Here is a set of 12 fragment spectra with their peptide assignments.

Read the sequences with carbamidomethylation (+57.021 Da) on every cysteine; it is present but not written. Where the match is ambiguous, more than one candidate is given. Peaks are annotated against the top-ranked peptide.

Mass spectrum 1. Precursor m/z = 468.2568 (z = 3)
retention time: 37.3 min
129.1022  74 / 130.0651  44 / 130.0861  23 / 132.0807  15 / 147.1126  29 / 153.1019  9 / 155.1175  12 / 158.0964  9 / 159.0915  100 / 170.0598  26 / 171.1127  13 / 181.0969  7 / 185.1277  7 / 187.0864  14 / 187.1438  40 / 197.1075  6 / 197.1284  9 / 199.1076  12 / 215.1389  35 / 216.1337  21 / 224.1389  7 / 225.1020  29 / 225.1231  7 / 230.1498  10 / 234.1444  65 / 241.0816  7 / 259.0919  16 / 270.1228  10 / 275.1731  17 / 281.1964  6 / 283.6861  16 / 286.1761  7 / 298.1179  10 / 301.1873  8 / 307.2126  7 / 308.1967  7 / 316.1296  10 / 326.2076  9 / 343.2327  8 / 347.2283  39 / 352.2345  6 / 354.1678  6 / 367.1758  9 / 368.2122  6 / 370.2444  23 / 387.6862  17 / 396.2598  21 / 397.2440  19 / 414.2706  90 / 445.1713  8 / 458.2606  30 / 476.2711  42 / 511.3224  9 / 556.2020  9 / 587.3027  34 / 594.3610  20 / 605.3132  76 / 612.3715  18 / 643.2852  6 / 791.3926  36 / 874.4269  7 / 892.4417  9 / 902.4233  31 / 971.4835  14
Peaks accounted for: 129.1022 [y1-H2O] | 130.0861 [y1-NH3] | 147.1126 [y1] | 159.0915 [Imm-W] | 171.1127 [internal-PT-CO] | 181.0969 [internal-PT-H2O] | 185.1277 [internal-LA] | 187.1438 [internal-TL-CO] | 197.1284 [internal-TL-H2O] | 199.1076 [internal-PT] | 215.1389 [internal-TL] | 216.1337 [y2-H2O] | 230.1498 [b2] | 234.1444 [y2] | 241.0816 [internal-EE-H2O] | 259.0919 [internal-EE] | 286.1761 [internal-TLA] | 298.1179 [internal-WE-H2O] | 316.1296 [internal-WE] | 326.2076 [b3-NH3] | 343.2327 [b3] | 347.2283 [y3] | 387.6862 [y6-NH3²⁺] | 396.2598 [b4-H2O] | 397.2440 [b4-NH3] | 414.2706 [b4] | 445.1713 [internal-WEE] | 458.2606 [y4-H2O] | 476.2711 [y4] | 511.3224 [b5] | 594.3610 [b6-H2O] | 605.3132 [y5] | 612.3715 [b6] | 791.3926 [y6] | 874.4269 [y7-H2O] | 892.4417 [y7] | 971.4835 [y8-H2O]
Best match: KTLAPTWEELSK 0.99
Calculated mass: 1401.7504 Da

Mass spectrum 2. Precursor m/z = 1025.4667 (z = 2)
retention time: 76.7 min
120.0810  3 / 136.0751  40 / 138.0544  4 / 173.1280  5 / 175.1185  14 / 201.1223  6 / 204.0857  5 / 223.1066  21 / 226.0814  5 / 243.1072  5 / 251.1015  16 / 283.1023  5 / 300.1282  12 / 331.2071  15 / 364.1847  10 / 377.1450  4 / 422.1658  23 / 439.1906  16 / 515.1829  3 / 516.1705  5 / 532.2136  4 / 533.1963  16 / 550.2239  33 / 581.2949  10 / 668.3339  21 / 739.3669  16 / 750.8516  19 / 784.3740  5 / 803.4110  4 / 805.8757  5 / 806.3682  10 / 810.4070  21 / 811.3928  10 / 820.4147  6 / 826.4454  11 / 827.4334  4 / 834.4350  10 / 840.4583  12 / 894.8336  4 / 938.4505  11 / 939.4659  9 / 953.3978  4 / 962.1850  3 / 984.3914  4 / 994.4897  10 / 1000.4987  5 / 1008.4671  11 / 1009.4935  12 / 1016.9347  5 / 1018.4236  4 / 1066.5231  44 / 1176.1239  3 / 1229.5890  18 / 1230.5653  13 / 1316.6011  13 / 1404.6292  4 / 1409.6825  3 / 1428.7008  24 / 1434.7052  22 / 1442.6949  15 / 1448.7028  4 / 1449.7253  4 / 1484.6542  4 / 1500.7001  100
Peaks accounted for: 136.0751 [Imm-Y] | 175.1185 [y1] | 223.1066 [a2] | 243.1072 [internal-NQ] | 251.1015 [b2] | 300.1282 [internal-GNQ] | 331.2071 [y3] | 422.1658 [b4] | 532.2136 [b5-H2O] | 533.1963 [b5-NH3] | 550.2239 [b5] | 581.2949 [y5] | 668.3339 [y6] | 739.3669 [y7] | 750.8516 [y15²⁺] | 805.8757 [y16-H2O²⁺] | 806.3682 [y16-NH3²⁺] | 810.4070 [y8] | 938.4505 [y9] | 984.3914 [b9] | 1009.4935 [y10] | 1016.9347 [p-NH3²⁺] | 1066.5231 [y11] | 1229.5890 [y12] | 1316.6011 [y13] | 1500.7001 [y15]
Best match: SYGNQPSSYGAQAASSYGVR 0.99
Calculated mass: 2048.9188 Da

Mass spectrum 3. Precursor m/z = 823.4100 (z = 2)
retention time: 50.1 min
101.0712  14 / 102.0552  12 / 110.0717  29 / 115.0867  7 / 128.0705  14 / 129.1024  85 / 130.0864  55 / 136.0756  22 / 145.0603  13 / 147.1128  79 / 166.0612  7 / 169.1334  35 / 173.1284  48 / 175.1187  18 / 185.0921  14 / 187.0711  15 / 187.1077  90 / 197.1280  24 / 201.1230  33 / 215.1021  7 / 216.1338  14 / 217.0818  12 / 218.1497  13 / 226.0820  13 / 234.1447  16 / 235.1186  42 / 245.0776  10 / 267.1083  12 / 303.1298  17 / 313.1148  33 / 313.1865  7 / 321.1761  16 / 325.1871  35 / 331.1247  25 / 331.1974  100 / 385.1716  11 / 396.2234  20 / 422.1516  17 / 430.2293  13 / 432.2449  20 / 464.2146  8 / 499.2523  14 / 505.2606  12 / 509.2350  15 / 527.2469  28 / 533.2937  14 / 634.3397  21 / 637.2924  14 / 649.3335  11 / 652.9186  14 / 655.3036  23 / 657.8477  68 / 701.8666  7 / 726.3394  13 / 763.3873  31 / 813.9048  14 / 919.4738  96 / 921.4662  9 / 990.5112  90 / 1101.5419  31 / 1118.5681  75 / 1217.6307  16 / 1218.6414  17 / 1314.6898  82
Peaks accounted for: 102.0552 [Imm-E] | 129.1024 [y1-H2O] | 130.0864 [y1-NH3] | 147.1128 [y1] | 216.1338 [y2-H2O] | 217.0818 [a2] | 234.1447 [y2] | 245.0776 [b2] | 313.1865 [y3-H2O] | 331.1974 [y3] | 432.2449 [y4] | 533.2937 [y5] | 634.3397 [y6] | 763.3873 [y7] | 919.4738 [y9] | 990.5112 [y10]
Best match: [+42.0106]-DSSPVKAGVETTTPSK 0.90
Calculated mass: 1644.8206 Da

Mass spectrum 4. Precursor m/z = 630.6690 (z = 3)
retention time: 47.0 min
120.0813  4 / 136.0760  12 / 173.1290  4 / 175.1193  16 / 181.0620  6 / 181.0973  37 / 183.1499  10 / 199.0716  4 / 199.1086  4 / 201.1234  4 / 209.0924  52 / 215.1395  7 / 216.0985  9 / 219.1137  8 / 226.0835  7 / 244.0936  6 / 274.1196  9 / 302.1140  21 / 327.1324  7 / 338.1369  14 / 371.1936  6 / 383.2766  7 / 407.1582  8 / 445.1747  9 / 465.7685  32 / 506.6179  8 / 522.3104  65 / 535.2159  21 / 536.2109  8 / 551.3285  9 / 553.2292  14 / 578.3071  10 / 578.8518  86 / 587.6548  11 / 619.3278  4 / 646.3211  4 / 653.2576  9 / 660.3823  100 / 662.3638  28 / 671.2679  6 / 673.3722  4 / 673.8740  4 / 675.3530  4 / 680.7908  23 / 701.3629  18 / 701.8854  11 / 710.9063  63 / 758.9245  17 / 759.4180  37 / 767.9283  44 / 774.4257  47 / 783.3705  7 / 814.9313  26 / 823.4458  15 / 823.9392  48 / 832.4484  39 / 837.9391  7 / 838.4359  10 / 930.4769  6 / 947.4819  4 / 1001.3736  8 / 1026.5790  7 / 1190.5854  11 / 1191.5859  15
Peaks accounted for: 120.0813 [Imm-F] | 136.0760 [Imm-Y] | 175.1193 [y1] | 199.1086 [a2] | 209.0924 [b2-H2O] | 216.0985 [internal-NT] | 226.0835 [internal-EN-H2O] | 244.0936 [internal-EN] | 338.1369 [b3-H2O] | 383.2766 [internal-ILR] | 465.7685 [y7²⁺] | 522.3104 [y8²⁺] | 553.2292 [b5-H2O] | 578.3071 [y4] | 578.8518 [y9²⁺] | 587.6548 [y14³⁺] | 660.3823 [y10²⁺] | 710.9063 [y11²⁺] | 758.9245 [y12-H2O²⁺] | 759.4180 [y12-NH3²⁺] | 767.9283 [y12²⁺] | 774.4257 [y6] | 823.4458 [y13-H2O²⁺] | 823.9392 [y13-NH3²⁺] | 832.4484 [y13²⁺] | 1026.5790 [y8-NH3]
Best match: EPENTYILRPVFQQR 0.99
Calculated mass: 1888.9795 Da

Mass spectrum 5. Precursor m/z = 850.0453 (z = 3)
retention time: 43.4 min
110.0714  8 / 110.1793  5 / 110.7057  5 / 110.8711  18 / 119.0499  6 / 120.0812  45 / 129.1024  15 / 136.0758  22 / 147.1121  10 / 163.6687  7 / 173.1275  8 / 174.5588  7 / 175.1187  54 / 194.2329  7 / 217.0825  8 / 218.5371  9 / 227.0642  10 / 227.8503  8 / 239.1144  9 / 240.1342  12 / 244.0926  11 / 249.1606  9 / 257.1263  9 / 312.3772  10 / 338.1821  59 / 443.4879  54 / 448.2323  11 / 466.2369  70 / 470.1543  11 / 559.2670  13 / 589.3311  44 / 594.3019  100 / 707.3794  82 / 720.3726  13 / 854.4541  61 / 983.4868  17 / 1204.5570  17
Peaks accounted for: 120.0812 [Imm-F] | 136.0758 [Imm-Y] | 175.1187 [y1] | 240.1342 [b2-H2O] | 244.0926 [internal-NE] | 338.1821 [y2] | 448.2323 [y3-H2O] | 466.2369 [y3] | 589.3311 [b5] | 594.3019 [y4] | 707.3794 [y5] | 720.3726 [b6] | 854.4541 [y6] | 983.4868 [y7]
Best match: KEFAIMNEDQDDEEFLQQYR 0.90
Calculated mass: 2547.1224 Da

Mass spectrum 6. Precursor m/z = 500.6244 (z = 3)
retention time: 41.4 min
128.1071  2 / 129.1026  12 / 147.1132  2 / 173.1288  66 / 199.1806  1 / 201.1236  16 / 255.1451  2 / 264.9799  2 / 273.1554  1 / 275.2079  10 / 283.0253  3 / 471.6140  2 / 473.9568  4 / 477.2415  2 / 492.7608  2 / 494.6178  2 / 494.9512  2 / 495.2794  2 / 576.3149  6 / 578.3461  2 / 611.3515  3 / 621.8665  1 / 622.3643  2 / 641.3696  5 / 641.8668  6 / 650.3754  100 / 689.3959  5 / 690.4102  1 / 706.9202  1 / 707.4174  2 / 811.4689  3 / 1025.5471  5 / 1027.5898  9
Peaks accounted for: 129.1026 [y1-H2O] | 147.1132 [y1] | 173.1288 [a2] | 201.1236 [b2] | 255.1451 [internal-GSK-H2O] | 273.1554 [internal-GSK] | 275.2079 [y2] | 471.6140 [y12³⁺] | 494.6178 [p-H2O³⁺] | 494.9512 [p-NH3³⁺] | 576.3149 [y4] | 578.3461 [y9²⁺] | 621.8665 [y10²⁺] | 622.3643 [y10²⁺ 13C] | 641.3696 [y11-H2O²⁺] | 641.8668 [y11-NH3²⁺] | 650.3754 [y11²⁺] | 689.3959 [y5] | 706.9202 [y12²⁺] | 707.4174 [y12²⁺ 13C] | 811.4689 [b8] | 1027.5898 [y8]
Best match: SIGSKPLQIWDKK 0.99
Calculated mass: 1498.8508 Da

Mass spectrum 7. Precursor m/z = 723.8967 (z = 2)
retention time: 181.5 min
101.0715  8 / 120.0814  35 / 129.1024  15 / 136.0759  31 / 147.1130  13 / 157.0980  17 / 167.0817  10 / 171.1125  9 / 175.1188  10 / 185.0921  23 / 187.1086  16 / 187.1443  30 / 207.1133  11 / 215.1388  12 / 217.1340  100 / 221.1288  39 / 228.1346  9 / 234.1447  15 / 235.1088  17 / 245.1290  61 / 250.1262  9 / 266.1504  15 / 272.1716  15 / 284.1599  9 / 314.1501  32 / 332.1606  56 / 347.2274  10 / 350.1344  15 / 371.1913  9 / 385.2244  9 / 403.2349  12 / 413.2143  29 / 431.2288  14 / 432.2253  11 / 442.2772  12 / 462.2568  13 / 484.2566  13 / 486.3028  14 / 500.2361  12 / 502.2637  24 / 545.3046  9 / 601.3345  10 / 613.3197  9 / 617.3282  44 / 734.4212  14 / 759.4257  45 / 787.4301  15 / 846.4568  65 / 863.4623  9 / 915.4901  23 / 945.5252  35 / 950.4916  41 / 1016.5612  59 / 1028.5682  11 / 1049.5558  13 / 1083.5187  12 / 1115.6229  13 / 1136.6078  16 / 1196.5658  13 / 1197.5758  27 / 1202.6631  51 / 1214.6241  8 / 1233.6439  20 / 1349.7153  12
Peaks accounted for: 120.0814 [Imm-F] | 129.1024 [y1-H2O] | 147.1130 [y1] | 157.0980 [internal-SP-CO] | 167.0817 [internal-SP-H2O] | 171.1125 [internal-VA] | 185.0921 [internal-SP] | 187.1086 [internal-SV] | 207.1133 [internal-FS-CO] | 217.1340 [a2] | 234.1447 [y2] | 235.1088 [internal-FS] | 245.1290 [b2] | 266.1504 [internal-VSP-H2O] | 284.1599 [internal-VSP] | 314.1501 [b3-H2O] | 332.1606 [b3] | 347.2274 [y3] | 371.1913 [internal-VSPS] | 403.2349 [a4] | 413.2143 [b4-H2O] | 431.2288 [b4] | 462.2568 [y4] | 484.2566 [b5-H2O] | 502.2637 [b5] | 601.3345 [b6] | 613.3197 [internal-PSLDLS] | 759.4257 [y7] | 846.4568 [y8] | 945.5252 [y9] | 1016.5612 [y10] | 1115.6229 [y11] | 1202.6631 [y12]
Best match: PFSVAVSPSLDLSK 0.99
Calculated mass: 1445.7766 Da

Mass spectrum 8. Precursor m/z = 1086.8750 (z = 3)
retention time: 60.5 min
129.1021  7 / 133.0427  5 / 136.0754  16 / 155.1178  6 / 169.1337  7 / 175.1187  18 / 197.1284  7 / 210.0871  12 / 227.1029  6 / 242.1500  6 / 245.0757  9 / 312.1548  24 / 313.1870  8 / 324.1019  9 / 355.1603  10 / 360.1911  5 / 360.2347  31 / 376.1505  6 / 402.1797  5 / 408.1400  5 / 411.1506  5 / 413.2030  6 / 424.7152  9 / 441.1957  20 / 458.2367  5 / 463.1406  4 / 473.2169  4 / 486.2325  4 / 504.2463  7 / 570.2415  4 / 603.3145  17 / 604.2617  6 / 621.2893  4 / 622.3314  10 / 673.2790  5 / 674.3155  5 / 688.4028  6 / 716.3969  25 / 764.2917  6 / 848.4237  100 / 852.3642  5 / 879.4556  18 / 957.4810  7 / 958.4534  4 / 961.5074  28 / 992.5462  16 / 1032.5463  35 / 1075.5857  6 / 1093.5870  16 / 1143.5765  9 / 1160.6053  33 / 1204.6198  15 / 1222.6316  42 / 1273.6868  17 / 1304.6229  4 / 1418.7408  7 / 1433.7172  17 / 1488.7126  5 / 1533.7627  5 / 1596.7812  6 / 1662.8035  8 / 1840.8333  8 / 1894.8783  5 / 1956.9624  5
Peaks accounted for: 133.0427 [Imm-C(cam)] | 136.0754 [Imm-Y] | 169.1337 [internal-PV-CO] | 175.1187 [y1] | 197.1284 [internal-PV] | 210.0871 [b3-H2O] | 227.1029 [internal-EP] | 242.1500 [internal-IQ] | 313.1870 [internal-IQA] | 324.1019 [internal-YC] | 360.2347 [y3] | 402.1797 [internal-CIQ] | 424.7152 [y7²⁺] | 458.2367 [y4-NH3] | 473.2169 [internal-CIQA] | 622.3314 [y5] | 674.3155 [internal-PEFDGK] | 848.4237 [y7] | 961.5074 [y8] | 1032.5463 [y9] | 1143.5765 [y10-NH3] | 1160.6053 [y10] | 1273.6868 [y11] | 1433.7172 [y12] | 1596.7812 [y13]
Best match: [+42.0106]-AGGYEVIYLTEPVVEYCIQALPEFDGKR 0.90
Calculated mass: 3257.5955 Da

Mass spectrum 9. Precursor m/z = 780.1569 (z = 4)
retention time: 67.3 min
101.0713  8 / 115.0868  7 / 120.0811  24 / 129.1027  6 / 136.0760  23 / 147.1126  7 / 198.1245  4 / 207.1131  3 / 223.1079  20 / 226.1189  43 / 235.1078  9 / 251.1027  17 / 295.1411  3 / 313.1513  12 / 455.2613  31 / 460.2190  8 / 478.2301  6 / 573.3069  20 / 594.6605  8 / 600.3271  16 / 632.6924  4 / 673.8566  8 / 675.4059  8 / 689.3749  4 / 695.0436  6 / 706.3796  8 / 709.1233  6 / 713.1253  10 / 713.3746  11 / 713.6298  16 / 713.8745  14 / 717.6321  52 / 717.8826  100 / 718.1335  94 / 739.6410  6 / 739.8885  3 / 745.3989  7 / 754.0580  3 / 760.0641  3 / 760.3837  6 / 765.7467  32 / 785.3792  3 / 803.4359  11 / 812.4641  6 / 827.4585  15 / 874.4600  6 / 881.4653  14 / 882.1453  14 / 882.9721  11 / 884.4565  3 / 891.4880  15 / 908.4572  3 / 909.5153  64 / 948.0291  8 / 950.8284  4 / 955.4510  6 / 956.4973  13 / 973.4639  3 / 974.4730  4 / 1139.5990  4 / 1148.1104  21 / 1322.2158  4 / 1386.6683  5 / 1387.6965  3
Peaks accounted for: 101.0713 [Imm-Q] | 120.0811 [Imm-F] | 136.0760 [Imm-Y] | 223.1079 [a2] | 251.1027 [b2] | 295.1411 [internal-SPQ-H2O] | 313.1513 [internal-SPQ] | 460.2190 [internal-PQSF] | 573.3069 [internal-PQSFL] | 594.6605 [y15³⁺] | 695.0436 [y18³⁺] | 717.6321 [y25⁴⁺] | 717.8826 [y25⁴⁺ 13C] | 718.1335 [y25⁴⁺ 13C2] | 765.7467 [y20³⁺] | 803.4359 [y21³⁺] | 827.4585 [y14²⁺] | 881.4653 [y23³⁺] | 882.9721 [y15-NH3²⁺] | 891.4880 [y15²⁺] | 948.0291 [y16²⁺] | 1139.5990 [y20-NH3²⁺] | 1148.1104 [y20²⁺]
Best match: YSPQSFLPDSTIQKQNFIPHTSLQVKN 0.90
Calculated mass: 3116.5931 Da

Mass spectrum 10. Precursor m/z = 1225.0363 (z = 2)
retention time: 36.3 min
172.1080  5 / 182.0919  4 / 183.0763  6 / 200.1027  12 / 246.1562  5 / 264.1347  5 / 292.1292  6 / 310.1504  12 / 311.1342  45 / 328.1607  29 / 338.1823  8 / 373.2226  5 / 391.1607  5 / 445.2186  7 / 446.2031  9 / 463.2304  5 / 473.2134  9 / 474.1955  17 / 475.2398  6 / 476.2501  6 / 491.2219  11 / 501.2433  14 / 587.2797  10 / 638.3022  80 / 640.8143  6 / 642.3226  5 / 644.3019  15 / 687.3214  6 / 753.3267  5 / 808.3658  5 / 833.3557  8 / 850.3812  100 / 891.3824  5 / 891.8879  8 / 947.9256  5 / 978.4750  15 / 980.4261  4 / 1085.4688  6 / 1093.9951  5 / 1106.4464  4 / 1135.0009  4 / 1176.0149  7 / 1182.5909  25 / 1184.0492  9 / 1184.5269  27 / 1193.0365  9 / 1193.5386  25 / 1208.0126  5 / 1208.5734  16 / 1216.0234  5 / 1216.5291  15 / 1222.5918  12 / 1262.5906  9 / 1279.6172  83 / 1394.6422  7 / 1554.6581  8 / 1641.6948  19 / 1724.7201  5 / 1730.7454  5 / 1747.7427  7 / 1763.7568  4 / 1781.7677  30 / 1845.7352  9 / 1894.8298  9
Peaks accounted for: 172.1080 [a2] | 182.0919 [b2-H2O] | 183.0763 [b2-NH3] | 200.1027 [b2] | 264.1347 [internal-QY-CO] | 292.1292 [internal-QY] | 310.1504 [b3-H2O] | 311.1342 [b3-NH3] | 328.1607 [b3] | 338.1823 [y2] | 373.2226 [internal-PFK] | 463.2304 [a4] | 473.2134 [b4-H2O] | 474.1955 [b4-NH3] | 476.2501 [internal-AQYL] | 491.2219 [b4] | 501.2433 [y3] | 587.2797 [b5-NH3] | 638.3022 [y4] | 644.3019 [b6-NH3] | 753.3267 [y5] | 808.3658 [b7] | 833.3557 [y6-NH3] | 850.3812 [y6] | 978.4750 [y7] | 1106.4464 [b10-CH4SO] | 1193.0365 [p-CH4SO²⁺] | 1193.5386 [p-CH4SO²⁺ 13C] | 1216.0234 [p-H2O²⁺] | 1216.5291 [p-NH3²⁺] | 1222.5918 [y9] | 1262.5906 [y10-NH3] | 1279.6172 [y10] | 1394.6422 [y11] | 1554.6581 [y12] | 1641.6948 [y13] | 1781.7677 [y15-CH4SO]
Best match: QAQYLGM[+15.9949]SCDGPFKPDHYRY 0.99
Calculated mass: 2448.0627 Da

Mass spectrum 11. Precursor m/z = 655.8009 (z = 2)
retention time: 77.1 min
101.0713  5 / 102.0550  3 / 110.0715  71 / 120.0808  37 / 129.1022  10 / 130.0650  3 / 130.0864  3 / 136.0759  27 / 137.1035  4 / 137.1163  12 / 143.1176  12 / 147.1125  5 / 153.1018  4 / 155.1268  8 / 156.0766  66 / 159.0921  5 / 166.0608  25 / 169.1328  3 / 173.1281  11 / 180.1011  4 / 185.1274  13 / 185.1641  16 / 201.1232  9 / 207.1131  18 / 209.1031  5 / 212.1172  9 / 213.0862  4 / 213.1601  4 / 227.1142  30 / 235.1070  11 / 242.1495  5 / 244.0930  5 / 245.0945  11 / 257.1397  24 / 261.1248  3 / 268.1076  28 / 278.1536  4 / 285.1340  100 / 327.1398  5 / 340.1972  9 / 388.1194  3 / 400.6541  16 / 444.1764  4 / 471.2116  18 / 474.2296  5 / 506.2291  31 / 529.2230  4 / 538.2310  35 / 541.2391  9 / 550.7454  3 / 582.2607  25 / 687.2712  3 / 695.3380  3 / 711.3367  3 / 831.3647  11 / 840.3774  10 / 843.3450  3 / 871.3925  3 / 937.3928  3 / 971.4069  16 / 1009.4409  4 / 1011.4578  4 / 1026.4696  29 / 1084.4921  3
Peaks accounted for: 101.0713 [Imm-Q] | 102.0550 [Imm-E] | 110.0715 [Imm-H] | 120.0808 [Imm-F] | 156.0766 [y1] | 159.0921 [Imm-W] | 185.1274 [internal-IA] | 209.1031 [y2-H2O] | 227.1142 [y2] | 242.1495 [internal-QI] | 244.0930 [internal-QD] | 257.1397 [a2] | 285.1340 [b2] | 340.1972 [y3] | 471.2116 [b3] | 582.2607 [y9²⁺] | 711.3367 [y6] | 840.3774 [y7] | 843.3450 [b6] | 971.4069 [b7] | 1009.4409 [y8-NH3] | 1026.4696 [y8] | 1084.4921 [b8]
Best match: FHWEQDQIAH 0.99
Calculated mass: 1309.5840 Da

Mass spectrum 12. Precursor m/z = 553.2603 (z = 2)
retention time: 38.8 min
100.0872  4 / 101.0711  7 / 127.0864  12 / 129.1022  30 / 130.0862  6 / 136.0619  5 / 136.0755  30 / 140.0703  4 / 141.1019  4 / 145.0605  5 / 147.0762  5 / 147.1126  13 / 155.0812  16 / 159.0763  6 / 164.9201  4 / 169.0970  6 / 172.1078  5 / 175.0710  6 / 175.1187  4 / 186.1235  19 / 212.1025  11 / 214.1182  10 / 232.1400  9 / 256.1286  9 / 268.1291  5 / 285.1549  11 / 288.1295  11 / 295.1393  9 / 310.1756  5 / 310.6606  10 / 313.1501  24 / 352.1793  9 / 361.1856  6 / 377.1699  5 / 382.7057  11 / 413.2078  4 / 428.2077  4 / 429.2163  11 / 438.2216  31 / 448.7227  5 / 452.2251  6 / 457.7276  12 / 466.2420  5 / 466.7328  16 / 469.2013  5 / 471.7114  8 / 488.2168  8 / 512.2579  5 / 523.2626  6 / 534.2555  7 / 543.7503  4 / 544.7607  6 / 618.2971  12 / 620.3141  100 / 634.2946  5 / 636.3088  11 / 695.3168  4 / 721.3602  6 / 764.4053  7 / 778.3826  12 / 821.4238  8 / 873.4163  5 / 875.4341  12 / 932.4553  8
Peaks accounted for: 127.0864 [internal-GP-CO] | 136.0755 [Imm-Y] | 141.1019 [internal-PA-CO] | 155.0812 [internal-GP] | 159.0763 [internal-GT] | 169.0970 [internal-PA] | 175.1187 [y1] | 212.1025 [internal-GPG] | 232.1400 [y2] | 256.1286 [internal-PGT] | 310.6606 [y6²⁺] | 313.1501 [internal-GPGT] | 352.1793 [y7-H2O²⁺] | 361.1856 [y7²⁺] | 429.2163 [y9-H2O²⁺] | 438.2216 [y9²⁺] | 452.2251 [y4] | 457.7276 [y10-H2O²⁺] | 466.7328 [y10²⁺] | 523.2626 [y5] | 620.3141 [y6] | 721.3602 [y7] | 778.3826 [y8] | 875.4341 [y9] | 932.4553 [y10]
Best match: [+42.0106]-MGPGTPAGYGR 0.99
Calculated mass: 1104.5022 Da

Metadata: Species of origin: Homo sapiens. Peptide fragmentation: HCD.